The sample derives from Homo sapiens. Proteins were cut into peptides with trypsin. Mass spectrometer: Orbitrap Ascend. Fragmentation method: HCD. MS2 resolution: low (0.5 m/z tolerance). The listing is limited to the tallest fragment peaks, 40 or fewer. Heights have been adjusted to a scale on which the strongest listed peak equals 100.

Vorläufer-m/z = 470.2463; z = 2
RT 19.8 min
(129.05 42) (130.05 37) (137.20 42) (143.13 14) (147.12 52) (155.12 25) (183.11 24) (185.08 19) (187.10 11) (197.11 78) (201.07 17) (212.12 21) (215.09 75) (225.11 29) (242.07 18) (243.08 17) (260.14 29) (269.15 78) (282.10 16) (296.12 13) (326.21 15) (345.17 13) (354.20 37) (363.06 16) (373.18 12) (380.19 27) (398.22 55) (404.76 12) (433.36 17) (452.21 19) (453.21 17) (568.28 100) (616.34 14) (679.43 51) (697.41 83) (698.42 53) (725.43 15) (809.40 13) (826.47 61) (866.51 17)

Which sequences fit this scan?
{"ELEVAEGGK(+8)": "very high"}

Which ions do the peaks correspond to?
mz,ion
155.12,y1
212.12,y2
269.15,y3
398.22,y4
568.28,y6
697.41,y7
243.08,b2
137.20,y1-H2O
380.19,y4-H2O
452.21,y5-NH3
225.11,b2-H2O
354.20,b3-H2O
215.09,a2

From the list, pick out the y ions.
y1, y2, y3, y4, y6 and y7.

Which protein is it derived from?
Hsp90 co-chaperone Cdc37 (CDC37, Q16543), residues 70 to 78.